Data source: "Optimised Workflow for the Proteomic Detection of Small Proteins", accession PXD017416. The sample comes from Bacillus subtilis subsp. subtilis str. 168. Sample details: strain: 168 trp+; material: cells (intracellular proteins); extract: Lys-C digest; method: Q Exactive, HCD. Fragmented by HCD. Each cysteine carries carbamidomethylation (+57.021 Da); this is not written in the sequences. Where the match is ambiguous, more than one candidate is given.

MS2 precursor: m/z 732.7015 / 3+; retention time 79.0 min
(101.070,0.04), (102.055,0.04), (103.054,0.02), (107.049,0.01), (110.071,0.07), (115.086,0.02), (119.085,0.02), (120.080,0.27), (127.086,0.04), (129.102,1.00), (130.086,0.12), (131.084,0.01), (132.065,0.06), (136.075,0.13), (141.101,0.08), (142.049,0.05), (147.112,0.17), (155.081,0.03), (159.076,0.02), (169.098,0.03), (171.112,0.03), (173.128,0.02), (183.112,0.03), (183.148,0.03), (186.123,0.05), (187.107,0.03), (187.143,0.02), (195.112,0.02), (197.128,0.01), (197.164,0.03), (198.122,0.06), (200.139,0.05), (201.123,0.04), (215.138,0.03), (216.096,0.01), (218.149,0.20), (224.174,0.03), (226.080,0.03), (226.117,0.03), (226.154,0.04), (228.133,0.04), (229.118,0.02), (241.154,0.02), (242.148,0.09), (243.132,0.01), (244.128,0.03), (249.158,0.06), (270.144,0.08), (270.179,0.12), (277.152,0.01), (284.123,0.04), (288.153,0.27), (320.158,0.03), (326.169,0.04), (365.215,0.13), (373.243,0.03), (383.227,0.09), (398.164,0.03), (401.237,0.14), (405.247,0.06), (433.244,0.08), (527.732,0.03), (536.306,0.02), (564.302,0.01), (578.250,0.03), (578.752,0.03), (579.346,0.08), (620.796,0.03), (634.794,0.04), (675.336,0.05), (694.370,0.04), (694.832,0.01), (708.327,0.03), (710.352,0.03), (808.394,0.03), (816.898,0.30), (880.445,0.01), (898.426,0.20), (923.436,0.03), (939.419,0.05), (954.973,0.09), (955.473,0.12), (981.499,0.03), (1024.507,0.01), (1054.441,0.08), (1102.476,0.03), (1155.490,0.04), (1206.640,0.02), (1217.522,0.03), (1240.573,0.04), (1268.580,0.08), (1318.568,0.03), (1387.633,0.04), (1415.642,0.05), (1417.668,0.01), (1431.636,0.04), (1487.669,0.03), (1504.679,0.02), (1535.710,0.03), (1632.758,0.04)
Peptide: not identified
Observed mass: 2195.083 Da